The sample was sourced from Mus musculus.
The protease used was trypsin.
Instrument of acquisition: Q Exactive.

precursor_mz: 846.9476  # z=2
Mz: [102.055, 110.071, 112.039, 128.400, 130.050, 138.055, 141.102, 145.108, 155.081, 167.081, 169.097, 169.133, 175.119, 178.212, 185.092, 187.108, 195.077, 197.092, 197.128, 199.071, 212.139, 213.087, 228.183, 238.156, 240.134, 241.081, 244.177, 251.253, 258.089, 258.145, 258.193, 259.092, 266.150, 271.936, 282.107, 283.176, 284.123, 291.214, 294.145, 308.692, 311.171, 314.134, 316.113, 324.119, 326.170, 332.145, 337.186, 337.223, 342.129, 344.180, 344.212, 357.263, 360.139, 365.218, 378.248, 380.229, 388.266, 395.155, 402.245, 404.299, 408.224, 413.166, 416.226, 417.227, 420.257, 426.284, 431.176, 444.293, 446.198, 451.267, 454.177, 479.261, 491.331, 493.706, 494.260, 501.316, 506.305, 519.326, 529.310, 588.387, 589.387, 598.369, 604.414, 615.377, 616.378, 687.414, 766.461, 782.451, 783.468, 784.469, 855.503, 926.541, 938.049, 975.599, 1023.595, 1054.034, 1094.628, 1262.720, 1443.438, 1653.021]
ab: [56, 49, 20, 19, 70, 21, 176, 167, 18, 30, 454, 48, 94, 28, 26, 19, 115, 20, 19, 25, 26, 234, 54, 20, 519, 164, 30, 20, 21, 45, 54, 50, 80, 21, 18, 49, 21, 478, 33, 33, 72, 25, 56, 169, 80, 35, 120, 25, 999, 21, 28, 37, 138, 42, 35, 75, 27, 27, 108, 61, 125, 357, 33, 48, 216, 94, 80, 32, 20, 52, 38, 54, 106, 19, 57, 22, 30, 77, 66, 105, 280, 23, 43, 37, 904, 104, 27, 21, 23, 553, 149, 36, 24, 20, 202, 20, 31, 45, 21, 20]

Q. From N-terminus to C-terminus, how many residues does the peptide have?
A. 16 residues long.

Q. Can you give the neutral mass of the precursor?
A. Computed: 1691.881 Da. Method: (m/z − 1.00728) × 2.

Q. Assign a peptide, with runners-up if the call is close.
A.
- (ac)-SETAPAAPAAPAPVEK(itraq4) (prob. 99%)

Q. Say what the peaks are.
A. y1 +K(itraq4) at 291.214 | y2 +E at 420.257 | y3 +V at 519.326 | y4 +P at 616.378 | y5 +A at 687.414 | y6 +P at 784.469 | y7 +A at 855.503 | y8 +A at 926.541 | y9 +P at 1023.595 | y10 +A at 1094.628 | y12 +PA at 1262.720 | b1 +(ac)-S at 130.050 | b2 +E at 259.092 | b3 +T at 360.139 | b4 +A at 431.176 | y2-H2O at 402.245 | y3-H2O at 501.316 | y4-H2O at 598.369 | y6-H2O at 766.461 | b2-H2O at 241.081 | b3-H2O at 342.129 | b4-H2O at 413.166 | a1 at 102.055 | a3 at 332.145 | internal AP-CO at 141.102 | internal AP at 169.097 | internal PV-CO at 169.133 | internal PV at 197.128 | internal APA at 240.134 | internal PAP at 266.150 | internal APAA at 311.171 | internal PVE at 326.170 | internal PAAP at 337.186 | internal PAPV at 365.218 | internal PAAPA at 408.224 | internal PAAPAA at 479.261 | internal PAPVE at 494.260 | tag ion at 145.108

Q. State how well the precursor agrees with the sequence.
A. The computed m/z is 846.9499; the error is therefore -2.7 ppm.

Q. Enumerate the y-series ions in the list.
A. y1, y2, y3, y4, y5, y6, y7, y8, y9, y10 and y12.